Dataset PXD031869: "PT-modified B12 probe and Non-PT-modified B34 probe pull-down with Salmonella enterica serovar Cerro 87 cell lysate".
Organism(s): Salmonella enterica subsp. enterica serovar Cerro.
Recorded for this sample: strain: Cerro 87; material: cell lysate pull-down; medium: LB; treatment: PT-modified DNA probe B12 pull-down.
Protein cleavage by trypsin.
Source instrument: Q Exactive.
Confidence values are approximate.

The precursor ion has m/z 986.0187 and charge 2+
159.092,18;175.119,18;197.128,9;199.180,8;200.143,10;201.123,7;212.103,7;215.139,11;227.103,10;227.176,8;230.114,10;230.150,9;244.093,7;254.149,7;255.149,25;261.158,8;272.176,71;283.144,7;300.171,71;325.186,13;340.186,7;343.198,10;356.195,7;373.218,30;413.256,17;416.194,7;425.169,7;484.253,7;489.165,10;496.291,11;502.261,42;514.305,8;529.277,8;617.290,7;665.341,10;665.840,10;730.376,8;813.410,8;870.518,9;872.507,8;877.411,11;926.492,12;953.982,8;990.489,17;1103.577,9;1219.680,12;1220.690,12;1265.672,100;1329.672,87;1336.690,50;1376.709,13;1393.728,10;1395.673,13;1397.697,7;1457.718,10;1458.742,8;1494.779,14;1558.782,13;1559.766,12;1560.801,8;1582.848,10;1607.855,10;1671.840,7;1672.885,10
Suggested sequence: WLLTQPEILM(+15.99)LDEPTR, 0.99
Molecular formula: C89H143N21O27S
Calculated monoisotopic mass: 1970.0183 Da
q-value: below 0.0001
Neutral mass: 1970.023 Da
Labelled peaks:
mz,ion
159.09,imm(W)
175.12,y(1)
197.13,LT-H2O internal
199.18,LL-CO internal
212.10,TQ-H2O internal
215.14,LT internal
227.10,PE internal
227.18,LL internal
230.11,TQ internal
272.18,a(2)
300.17,b(2)
325.19,LTQ-H2O internal
340.19,PEI internal
343.20,LTQ internal
356.20,y(3)-NH3
373.22,y(3)
413.26,b(3)
484.25,y(4)-H2O
496.29,b(4)-H2O
502.26,y(4)
514.31,b(4)
617.29,y(5)
665.34,y(11)^2
665.84,y(11)^2 13C
730.38,y(6)
813.41,y(7)-CH4SO
877.41,y(7)
926.49,y(8)-CH4SO
990.49,y(8)
1103.58,y(9)
1265.67,y(11)-CH4SO
1329.67,y(11)
1393.73,y(12)-CH4SO
1457.72,y(12)
1494.78,y(13)-CH4SO
1558.78,y(13)
1607.86,y(14)-CH4SO
1671.84,y(14)